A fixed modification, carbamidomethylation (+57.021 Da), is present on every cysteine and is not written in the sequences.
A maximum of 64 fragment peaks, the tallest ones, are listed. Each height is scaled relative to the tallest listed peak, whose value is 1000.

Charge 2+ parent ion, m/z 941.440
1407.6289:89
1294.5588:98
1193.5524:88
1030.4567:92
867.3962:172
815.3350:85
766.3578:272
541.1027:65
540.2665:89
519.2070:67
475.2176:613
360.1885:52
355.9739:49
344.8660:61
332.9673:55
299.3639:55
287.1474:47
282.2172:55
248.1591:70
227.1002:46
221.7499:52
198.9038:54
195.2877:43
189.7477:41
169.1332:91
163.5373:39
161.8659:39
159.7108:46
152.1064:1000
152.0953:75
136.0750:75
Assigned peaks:
ion	m/z
y2 +TK	248.16
y4 +YE	540.27
y6 +PE	766.36
y7 +T	867.40
y8 +Y	1030.46
y9 +Y	1193.55
y10 +T	1294.56
b3 +DYK[+68.0262]	475.22
int. PE	227.10
int. YK[+68.0262]	360.19
int. PEYE	519.21
imm Y	136.08
Sequences that fit: {"DYK[+68.0262]LTYYTPEYETK": "99%"}
Modifications: crotonylation on K3
Elemental formula: C89H124N16O29
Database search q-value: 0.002
Precursor neutral mass: 1880.865 Da

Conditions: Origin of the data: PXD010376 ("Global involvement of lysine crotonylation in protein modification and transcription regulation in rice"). The biological material was derived from Oryza sativa. For digestion, trypsin was used. The measurements used Q Exactive as the mass spectrometer and HCD for fragmentation.